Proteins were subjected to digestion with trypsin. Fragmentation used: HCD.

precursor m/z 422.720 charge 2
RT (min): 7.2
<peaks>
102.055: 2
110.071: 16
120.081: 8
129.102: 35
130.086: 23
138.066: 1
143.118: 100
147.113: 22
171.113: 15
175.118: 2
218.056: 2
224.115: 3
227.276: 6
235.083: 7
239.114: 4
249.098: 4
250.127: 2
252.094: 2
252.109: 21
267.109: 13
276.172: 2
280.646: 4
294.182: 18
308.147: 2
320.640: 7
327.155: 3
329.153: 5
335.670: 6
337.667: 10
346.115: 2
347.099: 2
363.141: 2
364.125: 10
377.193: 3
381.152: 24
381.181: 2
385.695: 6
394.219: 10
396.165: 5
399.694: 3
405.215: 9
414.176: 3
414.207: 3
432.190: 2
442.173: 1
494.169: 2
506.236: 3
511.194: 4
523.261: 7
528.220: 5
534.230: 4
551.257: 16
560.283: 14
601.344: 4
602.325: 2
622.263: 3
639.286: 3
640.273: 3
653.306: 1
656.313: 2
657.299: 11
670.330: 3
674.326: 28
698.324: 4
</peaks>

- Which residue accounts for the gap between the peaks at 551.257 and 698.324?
  Gap of 147.067 observed, consistent with residue mass 147.068 for phenylalanine (F).

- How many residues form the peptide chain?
  7 residues.

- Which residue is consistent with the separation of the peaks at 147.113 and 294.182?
  Spacing 147.069 -> phenylalanine (F), residue mass 147.068.

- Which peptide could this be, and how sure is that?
  - GLNHEFK | fairly high, 85%

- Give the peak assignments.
  102.055 imm E, 110.071 imm H, 120.081 imm F, 129.102 y1-H2O, 130.086 y1-NH3, 143.118 a2, 147.113 y1, 171.113 b2, 224.115 int. NH-CO, 239.114 int. HE-CO, 249.098 int. HE-H2O, 252.109 int. NH, 267.109 int. HE, 276.172 y2-H2O, 280.646 y4++, 294.182 y2, 329.153 y5-NH3++, 337.667 y5++, 363.141 int. NHE-H2O, 381.152 int. NHE, 385.695 y6-NH3++, 396.165 int. HEF-H2O, 405.215 y3-H2O, 414.176 int. HEF, 414.207 prec-NH3++, 523.261 a5, 528.220 int. NHEF, 534.230 b5-NH3, 551.257 b5, 560.283 y4, 656.313 y5-H2O, 657.299 y5-NH3, 670.330 a6, 674.326 y5, 698.324 b6

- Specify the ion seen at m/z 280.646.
  What appears at m/z 280.646 is y4++, namely the last 4 residues (HEFK), charge 2+.